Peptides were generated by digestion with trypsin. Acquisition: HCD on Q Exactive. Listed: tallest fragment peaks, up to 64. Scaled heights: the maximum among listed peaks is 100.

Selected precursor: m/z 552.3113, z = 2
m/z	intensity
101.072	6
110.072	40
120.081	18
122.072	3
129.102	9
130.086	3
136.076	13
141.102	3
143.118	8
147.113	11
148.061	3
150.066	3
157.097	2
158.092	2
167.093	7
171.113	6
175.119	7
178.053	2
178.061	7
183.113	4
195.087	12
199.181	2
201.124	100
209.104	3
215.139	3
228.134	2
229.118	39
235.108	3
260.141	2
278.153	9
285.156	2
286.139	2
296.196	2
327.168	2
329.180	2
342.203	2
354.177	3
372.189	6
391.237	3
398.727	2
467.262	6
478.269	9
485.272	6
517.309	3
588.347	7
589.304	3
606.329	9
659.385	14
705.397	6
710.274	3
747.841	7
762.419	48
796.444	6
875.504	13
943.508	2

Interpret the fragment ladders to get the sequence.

The precursor at m/z 552.3113, charge 2+, has a neutral mass of 1102.608 Da.

The y series is read from the C-terminus and starts from water plus a proton (19.018):
y1 147.113: +128.095 = K
y2 278.153: +131.040 = M
y3 391.237: +113.084 = L/I
y4 478.269: +87.032 = S
y5 606.329: +128.060 = Q
y6 705.397: +99.068 = V
y7 762.419: +57.022 = G
y8 875.504: +113.085 = L/I
End of the y ladder to MH+: 228.11 = a gap that may be D + L/I, or E + V, or M + P (this step gives no order)

Beginning at a proton (1.007), read the b ions from the N-terminus:
b2 229.118: +228.111 = a gap that may be D + L/I, or E + V, or M + P (this step gives no order)
b3 342.203: +113.085 = L/I

These singly charged ions give only part of the sequence: <gap 228.111>LGVQSLMK. L is written for L/I.

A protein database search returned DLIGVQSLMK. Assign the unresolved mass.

DL weighs 228.111, for the gap of 228.111.
Whole peptide: calculated 1102.606 Da, measured 1102.608.

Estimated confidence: 0.99
Fragment ions: imm. Q = 101.072 | y1-H2O = 129.102 | y1-NH3 = 130.086 | internal-IG-CO = 143.118 | y1 = 147.113 | internal-GV = 157.097 | internal-IG = 171.113 | a2 = 201.124 | internal-VQ = 228.134 | b2 = 229.118 | y2-H2O = 260.141 | y2 = 278.153 | internal-GVQ = 285.156 | internal-QSL = 329.180 | b3 = 342.203 | internal-GVQS = 372.189 | y3 = 391.237 | y4 = 478.269 | y5-NH3 = 589.304 | y5 = 606.329 | y6 = 705.397 | y7 = 762.419 | y8 = 875.504